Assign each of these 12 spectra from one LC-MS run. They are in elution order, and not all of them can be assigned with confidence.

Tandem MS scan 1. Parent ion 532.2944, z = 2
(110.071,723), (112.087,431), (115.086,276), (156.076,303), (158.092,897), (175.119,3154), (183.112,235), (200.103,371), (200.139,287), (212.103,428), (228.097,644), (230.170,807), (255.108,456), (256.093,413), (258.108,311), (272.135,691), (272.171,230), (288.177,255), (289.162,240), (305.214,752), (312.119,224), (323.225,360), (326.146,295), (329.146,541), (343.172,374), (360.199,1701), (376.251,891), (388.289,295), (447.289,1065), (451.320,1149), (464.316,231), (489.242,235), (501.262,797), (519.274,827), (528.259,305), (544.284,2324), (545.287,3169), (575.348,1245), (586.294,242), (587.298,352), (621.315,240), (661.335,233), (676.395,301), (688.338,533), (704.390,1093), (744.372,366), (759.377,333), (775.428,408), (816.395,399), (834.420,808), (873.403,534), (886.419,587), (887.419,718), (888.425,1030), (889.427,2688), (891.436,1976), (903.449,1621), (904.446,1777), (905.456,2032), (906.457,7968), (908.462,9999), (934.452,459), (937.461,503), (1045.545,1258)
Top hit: (tmtpro)-AAQEANR
Estimated confidence: 0.99
Could also be: n/a
Bonds covered: 6 of 6; Order not shown by the fragments: none
Peak assignments: imm R-NH3 at 112.087, y1-NH3 at 158.092, y1 at 175.119, y2-NH3 at 272.135, y2 at 289.162, tag ion at 305.214, y3-NH3 at 343.172, y3 at 360.199, b1 at 376.251, b2 at 447.289, y4 at 489.242, b3 at 575.348, a4 at 676.395, y6 at 688.338, b4 at 704.390, b5 at 775.428

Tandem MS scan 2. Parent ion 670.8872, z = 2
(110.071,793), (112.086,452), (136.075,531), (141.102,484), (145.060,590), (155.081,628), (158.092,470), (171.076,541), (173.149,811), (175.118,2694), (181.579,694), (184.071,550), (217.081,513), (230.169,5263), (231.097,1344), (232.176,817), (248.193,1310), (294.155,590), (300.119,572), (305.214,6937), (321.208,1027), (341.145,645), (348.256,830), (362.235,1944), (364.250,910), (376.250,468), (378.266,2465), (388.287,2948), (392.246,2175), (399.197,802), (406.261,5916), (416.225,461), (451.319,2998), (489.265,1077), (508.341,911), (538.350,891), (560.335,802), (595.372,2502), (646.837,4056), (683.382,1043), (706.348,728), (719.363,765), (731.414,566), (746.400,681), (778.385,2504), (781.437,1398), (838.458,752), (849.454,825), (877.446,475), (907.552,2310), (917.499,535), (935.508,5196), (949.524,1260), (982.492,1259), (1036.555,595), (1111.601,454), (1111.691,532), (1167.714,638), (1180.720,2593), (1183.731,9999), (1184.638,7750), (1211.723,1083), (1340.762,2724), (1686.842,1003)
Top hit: (tmtpro)-SPASGEGK(tmtpro)
Estimated confidence: 0.90
Could also be: n/a
Bonds covered: 4 of 7; Order not shown by the fragments: P2-A3, S4-E6
Peak assignments: tag ion at 305.214, a1 at 364.250, b1 at 392.246, y1 at 451.319, y2 at 508.341, b3 at 560.335, y5 at 781.437, y7 at 949.524, parent at 1340.762

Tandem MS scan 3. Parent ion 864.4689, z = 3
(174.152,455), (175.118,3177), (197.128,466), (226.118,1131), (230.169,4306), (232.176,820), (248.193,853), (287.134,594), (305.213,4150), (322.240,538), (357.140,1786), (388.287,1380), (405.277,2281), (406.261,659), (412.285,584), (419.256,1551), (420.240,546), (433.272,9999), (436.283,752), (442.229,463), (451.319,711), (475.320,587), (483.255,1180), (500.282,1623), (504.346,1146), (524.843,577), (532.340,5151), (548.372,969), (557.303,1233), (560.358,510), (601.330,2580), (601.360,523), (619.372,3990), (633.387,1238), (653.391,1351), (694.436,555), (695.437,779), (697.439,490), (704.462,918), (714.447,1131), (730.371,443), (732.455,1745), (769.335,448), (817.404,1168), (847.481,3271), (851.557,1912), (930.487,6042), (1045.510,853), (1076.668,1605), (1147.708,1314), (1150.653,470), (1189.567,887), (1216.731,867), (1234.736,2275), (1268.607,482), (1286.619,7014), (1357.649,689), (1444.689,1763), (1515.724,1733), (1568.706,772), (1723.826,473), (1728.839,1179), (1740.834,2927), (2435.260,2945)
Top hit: (tmtpro)-NK(tmtpro)PQASAPGSDLSETPVER
Estimated confidence: 0.99
Could also be: n/a
Bonds covered: 14 of 18; Order not shown by the fragments: P3-Q4, G9-S10, P16-E18
Peak assignments: y1 at 175.118, internal PV at 197.128, internal PQ at 226.118, y2-NH3 at 287.134, tag ion at 305.213, internal PGSD at 357.140, b1 at 419.256, y4-NH3 at 483.255, y4 at 500.282, y5 at 601.330, b7++ at 653.391, y6 at 730.371, y7 at 817.404, b2 at 851.557, y8 at 930.487, y9 at 1045.510, b4 at 1076.668, b5 at 1147.708, y11 at 1189.567, b6-H2O at 1216.731, b6 at 1234.736, y12-H2O at 1268.607, y12 at 1286.619, y13 at 1357.649, y14 at 1444.689, y15 at 1515.724, y17 at 1740.834

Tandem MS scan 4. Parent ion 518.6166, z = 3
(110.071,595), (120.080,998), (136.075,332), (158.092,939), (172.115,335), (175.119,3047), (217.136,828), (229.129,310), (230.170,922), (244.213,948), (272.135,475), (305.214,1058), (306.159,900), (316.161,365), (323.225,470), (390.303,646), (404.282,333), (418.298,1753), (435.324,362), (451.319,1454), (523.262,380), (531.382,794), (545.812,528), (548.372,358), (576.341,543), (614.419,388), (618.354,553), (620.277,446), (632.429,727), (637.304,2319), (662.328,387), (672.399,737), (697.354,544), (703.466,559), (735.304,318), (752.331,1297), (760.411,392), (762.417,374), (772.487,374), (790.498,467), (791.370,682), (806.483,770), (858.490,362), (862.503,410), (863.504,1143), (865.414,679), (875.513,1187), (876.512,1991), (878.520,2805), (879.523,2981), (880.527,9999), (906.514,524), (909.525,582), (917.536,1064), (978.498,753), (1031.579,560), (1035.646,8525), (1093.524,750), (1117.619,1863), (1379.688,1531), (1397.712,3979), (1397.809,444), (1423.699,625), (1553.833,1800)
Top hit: (tmtpro)-RDLIDNSFNR
Estimated confidence: 0.99
Could also be: n/a
Bonds covered: 7 of 9; Order not shown by the fragments: S7-N9
Peak assignments: imm F at 120.080, y1-NH3 at 158.092, y1 at 175.119, y2-NH3 at 272.135, tag ion at 305.214, y4 at 523.262, b2 at 576.341, y5-NH3 at 620.277, y5 at 637.304, b3-NH3 at 672.399, y6-NH3 at 735.304, y6 at 752.331, y7 at 865.414, b5 at 917.536, y8 at 978.498, b6 at 1031.579, y9 at 1093.524, parent at 1553.833
Likely also present: (tmtpro)-LLTASAR [z=2] - b2 at 531.382, y6 at 618.354, b3 at 632.429, b4 at 703.466, b5 at 790.498

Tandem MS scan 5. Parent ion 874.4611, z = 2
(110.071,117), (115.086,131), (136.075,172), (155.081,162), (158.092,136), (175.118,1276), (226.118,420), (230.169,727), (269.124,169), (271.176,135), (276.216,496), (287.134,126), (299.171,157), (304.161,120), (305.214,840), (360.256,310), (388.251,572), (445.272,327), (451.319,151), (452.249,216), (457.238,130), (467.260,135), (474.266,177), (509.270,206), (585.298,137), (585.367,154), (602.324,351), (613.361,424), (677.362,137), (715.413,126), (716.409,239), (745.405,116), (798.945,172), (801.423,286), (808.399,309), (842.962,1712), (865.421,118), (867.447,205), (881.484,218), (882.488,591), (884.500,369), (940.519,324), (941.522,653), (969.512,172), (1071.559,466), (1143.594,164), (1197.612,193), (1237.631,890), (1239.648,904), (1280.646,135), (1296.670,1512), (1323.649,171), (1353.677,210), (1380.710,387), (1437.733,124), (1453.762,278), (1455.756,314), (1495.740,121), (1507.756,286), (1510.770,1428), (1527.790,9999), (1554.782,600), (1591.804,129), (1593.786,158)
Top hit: (tmtpro)-M(ox)GPAMGPALGAGIER
Estimated confidence: 0.99
Could also be: n/a
Bonds covered: 10 of 14; Order not shown by the fragments: P3-A4, P7-A8, G10-A11, G12-I13
Peak assignments: y1-NH3 at 158.092, y1 at 175.118, internal GPA at 226.118, y2-NH3 at 287.134, internal LGAG at 299.171, y2 at 304.161, tag ion at 305.214, b2-CH4SO at 445.272, b1 at 452.249, y4-NH3 at 457.238, internal PALGAG at 467.260, y4 at 474.266, b2 at 509.270, y6-NH3 at 585.298, y6 at 602.324, b4-CH4SO at 613.361, b4 at 677.362, y7 at 715.413, b6-CH4SO at 801.423, b5 at 808.399, b6 at 865.421, y10 at 940.519, b8-CH4SO at 969.512, y11 at 1071.559, y13 at 1239.648, y14 at 1296.670

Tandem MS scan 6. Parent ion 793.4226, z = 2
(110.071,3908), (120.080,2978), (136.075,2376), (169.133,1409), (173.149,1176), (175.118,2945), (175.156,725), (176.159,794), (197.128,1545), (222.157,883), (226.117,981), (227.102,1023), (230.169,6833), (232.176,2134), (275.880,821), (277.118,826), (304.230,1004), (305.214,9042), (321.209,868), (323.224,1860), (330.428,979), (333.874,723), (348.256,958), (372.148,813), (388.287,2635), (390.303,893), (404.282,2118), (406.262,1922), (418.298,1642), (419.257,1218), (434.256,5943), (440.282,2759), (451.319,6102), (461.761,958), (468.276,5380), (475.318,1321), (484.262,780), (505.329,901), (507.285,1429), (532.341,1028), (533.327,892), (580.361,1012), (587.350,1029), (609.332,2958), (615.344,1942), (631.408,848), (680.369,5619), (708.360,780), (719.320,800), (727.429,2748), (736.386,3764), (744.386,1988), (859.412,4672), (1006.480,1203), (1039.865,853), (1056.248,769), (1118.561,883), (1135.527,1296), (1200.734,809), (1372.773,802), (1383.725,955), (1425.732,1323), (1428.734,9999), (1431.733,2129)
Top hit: (tmtpro)-YFEDFEK(tmtpro)
Estimated confidence: 0.99
Could also be: n/a
Bonds covered: 6 of 6; Order not shown by the fragments: none
Peak assignments: imm F at 120.080, imm Y at 136.075, tag ion at 305.214, a1 at 440.282, y1 at 451.319, b1 at 468.276, y2 at 580.361, a2 at 587.350, b2 at 615.344, y3 at 727.429, b3 at 744.386, b4 at 859.412, b5 at 1006.480, y6 at 1118.561, b6 at 1135.527

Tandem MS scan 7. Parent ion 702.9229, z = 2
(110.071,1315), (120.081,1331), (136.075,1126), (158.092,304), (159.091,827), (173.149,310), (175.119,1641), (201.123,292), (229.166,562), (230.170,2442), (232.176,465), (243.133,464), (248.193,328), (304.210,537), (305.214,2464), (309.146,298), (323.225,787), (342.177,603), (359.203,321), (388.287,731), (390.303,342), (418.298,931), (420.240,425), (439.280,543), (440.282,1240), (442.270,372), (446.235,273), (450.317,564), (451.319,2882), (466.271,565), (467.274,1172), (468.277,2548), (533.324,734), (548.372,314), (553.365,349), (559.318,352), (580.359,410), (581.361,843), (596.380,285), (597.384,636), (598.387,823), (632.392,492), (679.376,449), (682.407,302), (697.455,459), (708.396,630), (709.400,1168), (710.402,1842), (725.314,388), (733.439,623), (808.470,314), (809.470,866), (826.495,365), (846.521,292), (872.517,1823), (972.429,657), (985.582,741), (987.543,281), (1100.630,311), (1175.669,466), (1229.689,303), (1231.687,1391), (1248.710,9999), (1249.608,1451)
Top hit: (tmtpro)-LDVTILSPSR
Estimated confidence: 0.99
Could also be: n/a
Bonds covered: 8 of 9; Order not shown by the fragments: P8-S9
Peak assignments: y1-NH3 at 158.092, y1 at 175.119, tag ion at 305.214, y3-NH3 at 342.177, y3 at 359.203, a1 at 390.303, b1 at 418.298, y4 at 446.235, b2 at 533.324, y5 at 559.318, b3 at 632.392, b4 at 733.439, b5 at 846.521, y8 at 872.517, y9 at 987.543

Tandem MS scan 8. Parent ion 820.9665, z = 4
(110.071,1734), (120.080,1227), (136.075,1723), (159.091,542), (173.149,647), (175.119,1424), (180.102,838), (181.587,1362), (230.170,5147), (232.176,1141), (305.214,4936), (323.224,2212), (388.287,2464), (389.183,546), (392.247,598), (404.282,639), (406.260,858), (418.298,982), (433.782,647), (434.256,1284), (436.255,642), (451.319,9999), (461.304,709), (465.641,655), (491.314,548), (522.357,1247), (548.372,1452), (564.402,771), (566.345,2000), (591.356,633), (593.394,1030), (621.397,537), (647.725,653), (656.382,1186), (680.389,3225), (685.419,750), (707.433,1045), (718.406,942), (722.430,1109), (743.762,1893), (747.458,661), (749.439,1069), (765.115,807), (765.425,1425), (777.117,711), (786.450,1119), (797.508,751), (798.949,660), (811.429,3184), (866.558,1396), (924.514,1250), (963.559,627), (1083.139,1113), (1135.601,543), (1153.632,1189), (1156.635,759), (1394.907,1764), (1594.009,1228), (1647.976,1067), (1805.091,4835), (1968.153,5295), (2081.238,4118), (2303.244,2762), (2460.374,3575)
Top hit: (tmtpro)-EK(tmtpro)PK(tmtpro)PTPDYLM(ox)QLMNDK(tmtpro)
Estimated confidence: 0.99
Could also be: n/a
Bonds covered: 9 of 16; Order not shown by the fragments: P3-T6, P7-M11
Peak assignments: imm Y at 136.075, tag ion at 305.214, internal LM(ox)Q at 389.183, a1 at 406.260, b2++ at 433.782, b1 at 434.256, y1 at 451.319, y2 at 566.345, y3 at 680.389, b11+++ at 743.762, b12+++ at 786.450, b6++ at 797.508, y4 at 811.429, b2 at 866.558, y5 at 924.514, y7-CH4SO at 1135.601, b6 at 1594.009

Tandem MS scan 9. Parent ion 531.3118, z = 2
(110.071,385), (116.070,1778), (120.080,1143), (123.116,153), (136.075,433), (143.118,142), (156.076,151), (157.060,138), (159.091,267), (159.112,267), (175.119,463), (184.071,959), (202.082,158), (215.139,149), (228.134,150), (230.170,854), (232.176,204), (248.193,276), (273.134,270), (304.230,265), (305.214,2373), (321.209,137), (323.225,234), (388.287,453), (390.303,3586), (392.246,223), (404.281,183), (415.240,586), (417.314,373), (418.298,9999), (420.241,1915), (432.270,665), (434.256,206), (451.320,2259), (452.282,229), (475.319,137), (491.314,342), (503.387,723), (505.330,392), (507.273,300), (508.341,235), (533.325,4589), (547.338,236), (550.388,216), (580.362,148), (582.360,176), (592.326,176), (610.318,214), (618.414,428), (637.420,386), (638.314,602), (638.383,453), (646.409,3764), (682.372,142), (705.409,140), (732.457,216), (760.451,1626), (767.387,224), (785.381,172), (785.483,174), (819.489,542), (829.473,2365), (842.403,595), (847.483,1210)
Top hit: (tmtpro)-DLLNSVP
Estimated confidence: 0.98
Could also be: n/a
Bonds covered: 6 of 6; Order not shown by the fragments: none
Peak assignments: y1 at 116.070, y2 at 215.139, tag ion at 305.214, a1 at 392.246, b1 at 420.241, a2 at 505.330, b2 at 533.325, a3 at 618.414, b3 at 646.409, a4 at 732.457, b4 at 760.451, a5 at 819.489, b5-H2O at 829.473, b5 at 847.483

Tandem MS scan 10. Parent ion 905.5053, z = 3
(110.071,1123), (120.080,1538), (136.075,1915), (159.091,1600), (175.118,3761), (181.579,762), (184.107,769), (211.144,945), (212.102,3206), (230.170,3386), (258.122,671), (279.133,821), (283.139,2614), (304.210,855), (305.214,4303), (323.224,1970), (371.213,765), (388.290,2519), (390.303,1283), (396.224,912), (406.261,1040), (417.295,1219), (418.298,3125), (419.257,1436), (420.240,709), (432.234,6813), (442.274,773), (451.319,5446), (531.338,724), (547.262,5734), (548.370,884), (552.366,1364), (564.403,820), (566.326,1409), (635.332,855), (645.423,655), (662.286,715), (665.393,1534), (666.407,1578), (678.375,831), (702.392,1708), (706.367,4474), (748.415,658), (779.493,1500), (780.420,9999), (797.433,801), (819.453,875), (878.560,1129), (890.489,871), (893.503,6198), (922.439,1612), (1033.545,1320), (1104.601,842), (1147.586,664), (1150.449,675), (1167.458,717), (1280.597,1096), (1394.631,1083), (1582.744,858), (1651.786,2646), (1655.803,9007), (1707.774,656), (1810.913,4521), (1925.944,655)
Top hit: (tmtpro)-NFVDLPNYSSPNALVLNTK(tmtpro)
Estimated confidence: 0.99
Could also be: n/a
Bonds covered: 11 of 18; Order not shown by the fragments: P6-N7, Y8-L14
Peak assignments: imm F at 120.080, imm Y at 136.075, internal PNA at 283.139, tag ion at 305.214, internal PNAL at 396.224, b1 at 419.257, y1 at 451.319, y2 at 552.366, b2 at 566.326, b3 at 665.393, y3 at 666.407, y4 at 779.493, b4 at 780.420, y5 at 878.560, b5 at 893.503, b7 at 1104.601
Likely also present: (tmtpro)-LNTQEIFDDWAR [z=2] - y1 at 175.118, y3 at 432.234, y4 at 547.262, y5 at 662.286, b5 at 890.489, y7 at 922.439, y10 at 1280.597, y11 at 1394.631

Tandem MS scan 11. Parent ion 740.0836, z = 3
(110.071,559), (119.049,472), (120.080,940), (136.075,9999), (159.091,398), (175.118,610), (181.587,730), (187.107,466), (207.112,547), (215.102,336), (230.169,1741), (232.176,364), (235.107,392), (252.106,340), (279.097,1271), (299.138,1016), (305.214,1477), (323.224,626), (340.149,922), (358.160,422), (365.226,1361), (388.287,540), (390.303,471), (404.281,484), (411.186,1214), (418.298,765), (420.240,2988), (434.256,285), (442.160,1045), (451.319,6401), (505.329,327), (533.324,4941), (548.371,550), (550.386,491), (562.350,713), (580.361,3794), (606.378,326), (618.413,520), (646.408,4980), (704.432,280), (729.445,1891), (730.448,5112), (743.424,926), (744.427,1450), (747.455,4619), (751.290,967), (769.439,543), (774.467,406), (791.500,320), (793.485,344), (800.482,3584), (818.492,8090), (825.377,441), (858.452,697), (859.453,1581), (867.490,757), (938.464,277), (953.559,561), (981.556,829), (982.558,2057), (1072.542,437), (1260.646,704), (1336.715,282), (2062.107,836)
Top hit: (tmtpro)-ITSYLLEWDEGK(tmtpro)R
Estimated confidence: 0.65
Could also be: other (0.35)
Peak assignments: imm Y at 136.075, imm W at 159.091, y1 at 175.118, tag ion at 305.214, a1 at 390.303, b1 at 418.298, b3 at 606.378, b4 at 769.439, y4 at 793.485, y8 at 1336.715
Likely also present: (tmtpro)-DLLTAYYDVDYEK(tmtpro) [z=3] - y1 at 451.319, b2 at 533.324, y2 at 580.361, b3 at 646.408, y3 at 743.424, b4 at 747.455, b5 at 818.492, y4 at 858.452, b6 at 981.556, y6 at 1072.542

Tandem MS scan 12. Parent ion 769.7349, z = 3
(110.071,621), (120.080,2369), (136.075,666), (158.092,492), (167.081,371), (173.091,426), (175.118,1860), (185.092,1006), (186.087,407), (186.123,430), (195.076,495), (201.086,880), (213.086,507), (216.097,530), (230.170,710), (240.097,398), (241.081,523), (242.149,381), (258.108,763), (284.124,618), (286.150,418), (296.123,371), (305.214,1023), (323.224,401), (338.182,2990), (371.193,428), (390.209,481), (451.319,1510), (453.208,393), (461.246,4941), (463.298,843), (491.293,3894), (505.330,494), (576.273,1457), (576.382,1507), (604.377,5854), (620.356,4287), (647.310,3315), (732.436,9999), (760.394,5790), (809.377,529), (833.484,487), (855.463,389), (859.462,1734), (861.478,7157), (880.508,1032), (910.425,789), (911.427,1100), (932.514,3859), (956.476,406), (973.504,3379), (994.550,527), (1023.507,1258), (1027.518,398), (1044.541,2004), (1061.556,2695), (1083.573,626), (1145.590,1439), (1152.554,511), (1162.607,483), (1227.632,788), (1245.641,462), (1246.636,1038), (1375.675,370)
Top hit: (tmtpro)-WLQEAETTANVLADASQR
Estimated confidence: 0.99
Could also be: n/a
Bonds covered: 16 of 17; Order not shown by the fragments: S16-Q17
Peak assignments: y1-NH3 at 158.092, internal TA at 173.091, y1 at 175.118, internal AN at 186.087, internal EA at 201.086, internal SQ at 216.097, internal QE-H2O at 240.097, internal LQ at 242.149, internal QE at 258.108, y2-NH3 at 286.150, tag ion at 305.214, internal LQE at 371.193, y3 at 390.209, y4 at 461.246, a1 at 463.298, b1 at 491.293, y5 at 576.273, a2 at 576.382, b2 at 604.377, y6 at 647.310, b3 at 732.436, y7 at 760.394, a4 at 833.484, y8 at 859.462, b4 at 861.478, b5 at 932.514, y9-NH3 at 956.476, y9 at 973.504, y10-NH3 at 1027.518, y10 at 1044.541, b6 at 1061.556, y11 at 1145.590, b7 at 1162.607, b8-H2O at 1245.641, y12 at 1246.636, y13 at 1375.675
Likely also present: (tmtpro)-SLDLFNC(cam)EITNLEDYR [z=3] - y2 at 338.182, y3 at 453.208, b2 at 505.330, b3 at 620.356, y6 at 809.377, b5 at 880.508, y7 at 910.425, b6 at 994.550, y8 at 1023.507, y9 at 1152.554

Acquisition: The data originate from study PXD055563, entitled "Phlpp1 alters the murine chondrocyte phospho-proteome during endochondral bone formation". The biological source of the sample is Mus musculus. For digestion, trypsin was used. Source instrument: Orbitrap Fusion Lumos.